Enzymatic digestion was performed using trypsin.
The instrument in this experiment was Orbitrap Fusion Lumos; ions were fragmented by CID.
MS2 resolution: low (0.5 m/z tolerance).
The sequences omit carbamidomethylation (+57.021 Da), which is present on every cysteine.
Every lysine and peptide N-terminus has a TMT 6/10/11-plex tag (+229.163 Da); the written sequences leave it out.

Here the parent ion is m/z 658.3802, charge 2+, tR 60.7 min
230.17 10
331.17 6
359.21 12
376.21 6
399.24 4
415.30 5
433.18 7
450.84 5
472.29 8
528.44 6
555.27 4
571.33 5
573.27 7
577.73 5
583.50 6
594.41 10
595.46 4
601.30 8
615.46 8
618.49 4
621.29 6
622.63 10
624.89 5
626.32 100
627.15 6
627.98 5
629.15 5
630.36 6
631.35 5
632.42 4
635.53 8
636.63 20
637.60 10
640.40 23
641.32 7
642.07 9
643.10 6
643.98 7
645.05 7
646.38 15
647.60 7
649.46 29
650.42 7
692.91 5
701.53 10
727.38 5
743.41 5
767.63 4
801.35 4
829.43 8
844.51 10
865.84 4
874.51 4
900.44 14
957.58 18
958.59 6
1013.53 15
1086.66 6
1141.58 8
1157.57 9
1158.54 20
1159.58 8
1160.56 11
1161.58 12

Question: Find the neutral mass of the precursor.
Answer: (m/z − 1.00728) × 2 = 1314.746 Da.

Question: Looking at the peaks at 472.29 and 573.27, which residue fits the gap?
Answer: A residue mass of 101.05, that of threonine (T), matches the observed gap of 100.98.

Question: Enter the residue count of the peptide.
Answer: Its length is 9 residues.

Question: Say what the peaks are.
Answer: [(649.46, "parent-H2O++"), (957.58, "y8+"), (1013.53, "b7+"), (900.44, "b6+"), (359.21, "b1+"), (844.51, "y7+"), (701.53, "b4+"), (829.43, "b5+"), (615.46, "y5+"), (472.29, "b2+"), (1141.58, "b8+"), (573.27, "b3+"), (958.59, "y8+ M+1"), (331.17, "a1+"), (743.41, "y6+"), (399.24, "y3-NH3+"), (555.27, "b3-H2O+")]

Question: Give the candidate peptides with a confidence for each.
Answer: ELTQQALQR, confident, 99%

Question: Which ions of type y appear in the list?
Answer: y5, y6, y7 and y8.